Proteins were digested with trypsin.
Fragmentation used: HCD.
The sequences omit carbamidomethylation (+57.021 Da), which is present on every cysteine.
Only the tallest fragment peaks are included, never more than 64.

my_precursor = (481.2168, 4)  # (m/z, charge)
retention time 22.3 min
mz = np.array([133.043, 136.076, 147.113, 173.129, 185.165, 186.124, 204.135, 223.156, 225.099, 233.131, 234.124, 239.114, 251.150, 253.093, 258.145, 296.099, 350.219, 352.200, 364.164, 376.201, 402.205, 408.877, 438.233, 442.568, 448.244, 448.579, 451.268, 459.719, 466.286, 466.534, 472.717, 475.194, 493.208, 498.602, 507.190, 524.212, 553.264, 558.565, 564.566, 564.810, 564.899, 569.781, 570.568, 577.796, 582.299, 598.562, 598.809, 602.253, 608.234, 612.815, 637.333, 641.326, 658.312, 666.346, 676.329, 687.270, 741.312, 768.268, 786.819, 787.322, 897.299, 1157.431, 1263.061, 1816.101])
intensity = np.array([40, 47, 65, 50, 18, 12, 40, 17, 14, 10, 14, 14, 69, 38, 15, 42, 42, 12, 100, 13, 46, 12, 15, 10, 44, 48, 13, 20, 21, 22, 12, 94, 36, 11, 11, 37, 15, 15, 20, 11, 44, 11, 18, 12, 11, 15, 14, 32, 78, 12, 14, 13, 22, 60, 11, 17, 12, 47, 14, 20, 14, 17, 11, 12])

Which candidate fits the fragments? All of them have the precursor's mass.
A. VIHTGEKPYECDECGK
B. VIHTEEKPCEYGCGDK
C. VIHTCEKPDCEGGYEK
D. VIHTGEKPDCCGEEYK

Answer: A (VIHTGEKPYECDECGK). Count the b and y ions that match: 14 for A, 5 for B, 6 for C and 7 for D.

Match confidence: 99%
Explained peaks:
| m/z | ion |
|---|---|
| 133.04 | imm. C(cam) |
| 136.08 | imm. Y |
| 147.11 | y1 |
| 185.17 | a2 |
| 186.12 | y2-H2O |
| 204.14 | y2 |
| 350.22 | b3 |
| 352.20 | int. IHT |
| 364.16 | y3 |
| 451.27 | b4 |
| 475.19 | y4-H2O |
| 493.21 | y4 |
| 570.57 | y14 3+ |
| 577.80 | b10 2+ |
| 608.23 | y5 |
| 637.33 | b6 |
| 768.27 | y6 |
| 786.82 | y13 2+ |
| 787.32 | y13 2+ 13C |
| 897.30 | y7 |
| 1157.43 | y9 |